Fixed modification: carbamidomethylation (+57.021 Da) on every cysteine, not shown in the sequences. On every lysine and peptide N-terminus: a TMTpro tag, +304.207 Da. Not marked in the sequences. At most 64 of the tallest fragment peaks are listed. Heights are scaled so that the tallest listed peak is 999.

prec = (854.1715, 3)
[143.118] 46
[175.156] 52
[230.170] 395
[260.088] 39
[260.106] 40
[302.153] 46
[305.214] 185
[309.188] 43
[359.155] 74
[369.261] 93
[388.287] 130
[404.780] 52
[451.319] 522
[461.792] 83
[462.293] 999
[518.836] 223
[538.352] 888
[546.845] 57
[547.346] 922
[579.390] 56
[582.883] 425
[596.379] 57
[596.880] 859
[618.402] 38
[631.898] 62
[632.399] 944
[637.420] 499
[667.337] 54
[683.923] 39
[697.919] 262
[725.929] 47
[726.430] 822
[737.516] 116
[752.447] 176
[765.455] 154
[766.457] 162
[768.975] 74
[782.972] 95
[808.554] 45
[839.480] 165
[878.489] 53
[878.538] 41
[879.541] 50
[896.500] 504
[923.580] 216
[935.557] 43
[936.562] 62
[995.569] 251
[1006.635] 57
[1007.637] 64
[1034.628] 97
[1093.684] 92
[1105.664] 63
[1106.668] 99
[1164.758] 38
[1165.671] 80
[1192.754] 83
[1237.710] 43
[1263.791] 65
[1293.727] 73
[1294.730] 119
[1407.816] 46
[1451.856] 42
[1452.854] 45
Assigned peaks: 451.32 is y(1), 538.35 is y(2), 637.42 is y(3), 752.45 is y(4), 839.48 is y(5), 896.50 is y(6), 995.57 is y(7), 1165.67 is y(9), 737.52 is b(1), 369.26 is b(1)++, 808.55 is b(2), 404.78 is b(2)++, 923.58 is b(3), 462.29 is b(3)++, 518.84 is b(4)++, 1093.68 is b(5), 547.35 is b(5)++, 1192.75 is b(6), 596.88 is b(6)++, 1263.79 is b(7), 632.40 is b(7)++, 697.92 is b(8)++, 1451.86 is b(9), 726.43 is b(9)++, 782.97 is b(10)++, 878.49 is y(6)-H2O, 1164.76 is a(6), 260.09 is internal GSD, 260.11 is internal AMG, 302.15 is internal VAM, 359.16 is internal VGSD, 305.21 is tag ion, 1452.85 is b(9) M+1
Peptide matches:
1) KADIGVAMGIVGSDVSK at M+1 (0.90)
Modifications: only the fixed ones
Intensity explained: 77%
Bonds covered: 16 of 16
Precursor neutral mass: 2559.493 Da (M+1 peak)

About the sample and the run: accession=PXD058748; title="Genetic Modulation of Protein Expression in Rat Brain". Taxon: Rattus norvegicus. The digest was prepared with trypsin. Fragmentation was carried out by HCD, with Orbitrap Fusion as the instrument.